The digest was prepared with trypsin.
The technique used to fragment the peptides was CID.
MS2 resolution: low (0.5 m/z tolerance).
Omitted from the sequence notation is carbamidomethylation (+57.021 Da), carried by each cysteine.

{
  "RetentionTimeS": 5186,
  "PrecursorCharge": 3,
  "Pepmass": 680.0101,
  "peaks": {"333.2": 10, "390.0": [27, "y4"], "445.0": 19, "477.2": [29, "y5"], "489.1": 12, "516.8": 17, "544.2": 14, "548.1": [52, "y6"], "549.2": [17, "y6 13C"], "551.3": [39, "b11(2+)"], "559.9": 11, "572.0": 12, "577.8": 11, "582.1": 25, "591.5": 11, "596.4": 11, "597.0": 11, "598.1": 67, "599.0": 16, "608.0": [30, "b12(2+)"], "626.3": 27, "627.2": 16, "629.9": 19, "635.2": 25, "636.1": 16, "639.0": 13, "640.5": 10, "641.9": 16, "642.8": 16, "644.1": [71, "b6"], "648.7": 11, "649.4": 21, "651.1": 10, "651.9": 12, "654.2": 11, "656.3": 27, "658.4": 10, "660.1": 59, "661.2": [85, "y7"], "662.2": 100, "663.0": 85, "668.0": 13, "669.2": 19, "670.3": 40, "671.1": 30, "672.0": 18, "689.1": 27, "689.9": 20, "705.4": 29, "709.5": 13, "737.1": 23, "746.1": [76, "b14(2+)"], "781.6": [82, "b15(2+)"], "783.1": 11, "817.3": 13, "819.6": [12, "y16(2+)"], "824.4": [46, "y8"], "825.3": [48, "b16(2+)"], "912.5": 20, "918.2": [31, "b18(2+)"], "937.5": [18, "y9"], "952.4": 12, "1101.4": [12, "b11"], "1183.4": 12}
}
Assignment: LGETQDIAMAALYLASDAGK (0.90)
Modified residues: none | Formula: C88H144N22O31S | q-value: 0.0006 | Neutral mass: 2037.008 Da